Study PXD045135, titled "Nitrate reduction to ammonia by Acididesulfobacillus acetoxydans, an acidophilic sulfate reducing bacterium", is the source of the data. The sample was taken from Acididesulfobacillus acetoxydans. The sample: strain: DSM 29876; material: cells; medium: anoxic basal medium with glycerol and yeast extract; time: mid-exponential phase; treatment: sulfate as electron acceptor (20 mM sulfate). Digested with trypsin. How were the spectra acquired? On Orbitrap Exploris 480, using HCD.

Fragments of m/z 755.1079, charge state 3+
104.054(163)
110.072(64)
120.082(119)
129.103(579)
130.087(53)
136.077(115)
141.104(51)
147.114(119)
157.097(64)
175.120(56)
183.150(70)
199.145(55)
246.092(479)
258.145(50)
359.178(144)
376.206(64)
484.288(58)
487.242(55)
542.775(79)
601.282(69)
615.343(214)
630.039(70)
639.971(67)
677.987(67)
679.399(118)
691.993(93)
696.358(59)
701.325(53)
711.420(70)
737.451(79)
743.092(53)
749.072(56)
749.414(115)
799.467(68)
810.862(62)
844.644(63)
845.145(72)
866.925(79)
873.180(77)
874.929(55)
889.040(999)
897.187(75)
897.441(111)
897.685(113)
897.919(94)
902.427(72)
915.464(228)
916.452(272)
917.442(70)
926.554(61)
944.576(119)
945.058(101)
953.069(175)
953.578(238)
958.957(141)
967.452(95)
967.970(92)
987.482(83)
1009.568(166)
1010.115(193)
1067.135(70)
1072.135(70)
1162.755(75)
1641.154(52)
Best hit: MNIQPLGDRVVIKALPLEEK
Match confidence: very likely
Modified residues: none | Formula: C101H175N27O29S | Theoretical neutral mass: 2262.2770 Da | Share of listed intensity explained: 43% | Observed mass: 2262.302 Da
Fragment matches: y1 = 147.11, y5 = 615.34, y7 = 799.47, y16(2+) = 889.04, y17(2+) = 953.07, y19(3+) = 711.42, b2 = 246.09, b3 = 359.18, b4 = 487.24, y1-H2O = 129.10, y1-NH3 = 130.09, y2-H2O = 258.15, Imm-M = 104.05, y17(2+) 13C = 953.58